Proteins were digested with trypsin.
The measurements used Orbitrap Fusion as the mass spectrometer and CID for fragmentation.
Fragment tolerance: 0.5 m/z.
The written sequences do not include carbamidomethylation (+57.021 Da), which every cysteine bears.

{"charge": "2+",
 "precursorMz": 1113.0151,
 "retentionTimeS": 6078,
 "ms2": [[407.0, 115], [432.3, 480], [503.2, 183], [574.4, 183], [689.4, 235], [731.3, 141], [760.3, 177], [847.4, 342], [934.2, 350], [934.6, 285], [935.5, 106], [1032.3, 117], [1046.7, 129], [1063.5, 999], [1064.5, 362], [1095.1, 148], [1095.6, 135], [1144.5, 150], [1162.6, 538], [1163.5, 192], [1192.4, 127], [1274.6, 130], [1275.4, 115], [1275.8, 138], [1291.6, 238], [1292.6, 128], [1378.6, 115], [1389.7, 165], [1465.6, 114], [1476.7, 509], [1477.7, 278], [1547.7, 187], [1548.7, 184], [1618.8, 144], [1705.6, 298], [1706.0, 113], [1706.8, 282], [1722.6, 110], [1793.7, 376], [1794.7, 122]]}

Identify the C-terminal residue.
Arginine (R)

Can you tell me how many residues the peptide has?
It contains 23 residues.

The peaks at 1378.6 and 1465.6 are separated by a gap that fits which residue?
The distance between the peaks is 87.0, which fits the residue mass of serine (S), 87.0.

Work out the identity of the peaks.
y4 = 432.3, y5 = 503.2, y6 = 574.4, y7 = 689.4, y8 = 760.3, y9 = 847.4, y10 = 934.2, y11 = 1063.5, y13 = 1275.8, y14 = 1389.7, y15 = 1476.7, y16 = 1547.7, y17 = 1618.8, y18 = 1706.0, b4 = 407.0, b13 = 1291.6, b14 = 1378.6, b15 = 1465.6, b18 = 1722.6, b19 = 1793.7, b8-H2O = 731.3, b13-NH3 = 1274.6, b12-H2O or y12-H2O = 1144.5, y12 or b12 = 1162.6, y11 isotope = 1064.5, b13-NH3 isotope = 1275.4, b13 isotope = 1292.6, y15 isotope = 1477.7, y16 isotope = 1548.7, b19 isotope = 1794.7

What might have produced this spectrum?
GDYAISAASNLVESSADAADAAR (confident, 99%)

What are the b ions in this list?
b4, b13, b14, b15, b18 and b19.

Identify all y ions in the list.
y4, y5, y6, y7, y8, y9, y10, y11, y13, y14, y15, y16, y17 and y18.

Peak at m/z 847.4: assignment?
The signal at m/z 847.4 is annotated y9: the last 9 residues (SADAADAAR), charge 1+.